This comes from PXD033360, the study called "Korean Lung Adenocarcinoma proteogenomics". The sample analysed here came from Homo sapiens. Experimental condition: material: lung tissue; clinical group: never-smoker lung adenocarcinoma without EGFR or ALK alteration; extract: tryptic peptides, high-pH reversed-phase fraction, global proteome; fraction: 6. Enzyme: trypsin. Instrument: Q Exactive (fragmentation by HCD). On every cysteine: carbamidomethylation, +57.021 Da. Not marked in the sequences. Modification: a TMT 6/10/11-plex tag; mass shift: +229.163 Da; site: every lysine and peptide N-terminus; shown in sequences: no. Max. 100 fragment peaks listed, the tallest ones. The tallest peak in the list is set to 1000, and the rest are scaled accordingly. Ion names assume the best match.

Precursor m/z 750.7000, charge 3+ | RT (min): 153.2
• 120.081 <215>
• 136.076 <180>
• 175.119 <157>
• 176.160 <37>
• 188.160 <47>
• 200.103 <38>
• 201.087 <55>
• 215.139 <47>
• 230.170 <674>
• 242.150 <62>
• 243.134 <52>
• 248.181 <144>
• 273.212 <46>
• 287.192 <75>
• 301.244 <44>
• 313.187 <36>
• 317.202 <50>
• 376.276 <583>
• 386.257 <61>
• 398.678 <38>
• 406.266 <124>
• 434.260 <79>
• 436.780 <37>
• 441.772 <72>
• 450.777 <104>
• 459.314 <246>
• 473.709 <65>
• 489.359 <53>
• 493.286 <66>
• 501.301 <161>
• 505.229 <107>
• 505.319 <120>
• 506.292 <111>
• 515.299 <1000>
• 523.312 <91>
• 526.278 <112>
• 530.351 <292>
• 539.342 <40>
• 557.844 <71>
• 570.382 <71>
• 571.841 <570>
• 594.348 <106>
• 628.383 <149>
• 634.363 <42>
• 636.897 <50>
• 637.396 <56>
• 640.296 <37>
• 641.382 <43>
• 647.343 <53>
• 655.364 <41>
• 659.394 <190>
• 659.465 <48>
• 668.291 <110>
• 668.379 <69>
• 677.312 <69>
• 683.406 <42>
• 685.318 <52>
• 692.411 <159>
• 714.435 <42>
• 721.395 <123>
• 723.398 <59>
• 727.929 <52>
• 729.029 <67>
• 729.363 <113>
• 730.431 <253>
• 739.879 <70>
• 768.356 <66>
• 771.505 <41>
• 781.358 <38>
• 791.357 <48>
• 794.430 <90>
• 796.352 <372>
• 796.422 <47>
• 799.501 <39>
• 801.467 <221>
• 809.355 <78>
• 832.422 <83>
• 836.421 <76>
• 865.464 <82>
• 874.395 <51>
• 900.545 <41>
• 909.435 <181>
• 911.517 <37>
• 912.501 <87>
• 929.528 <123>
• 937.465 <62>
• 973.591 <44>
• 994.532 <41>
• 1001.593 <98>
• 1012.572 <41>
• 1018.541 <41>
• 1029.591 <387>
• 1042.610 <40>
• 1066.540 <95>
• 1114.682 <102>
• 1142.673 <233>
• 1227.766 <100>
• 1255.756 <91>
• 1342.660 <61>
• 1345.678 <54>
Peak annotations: {"376.276": "y1", "505.319": "y2", "634.363": "y3", "721.395": "y4", "836.421": "y5", "937.465": "y6", "505.229": "b2", "668.291": "b3", "796.352": "b4", "909.435": "b5", "317.202": "a1", "640.296": "a3", "768.356": "a4", "120.081": "imm F", "136.076": "imm Y", "230.170": "tag ion"}
Sequence: DCYQIISGFTDSEEK
Estimated confidence: fairly confident
Other contenders: none found
Modifications: only the fixed ones | Chemical formula: C92[13C]8H154N20[15N]2O34S | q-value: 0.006 | Protein match: FYVE, RhoGEF and PH domain-containing protein 4 (FGD4, Q96M96) | Location: 613-627 | Organism: Homo sapiens | Residues the ladder does not order: D1-C2, I6-F9
Looks chimeric with: RVAGSVTELIQAAEAM[Oxidation]K [z=3] - y2 523.312, y3 594.348, y5 794.430, b6 799.501, y6 865.464, b7 900.545, b8 1029.591, b9 1142.673, b10 1255.756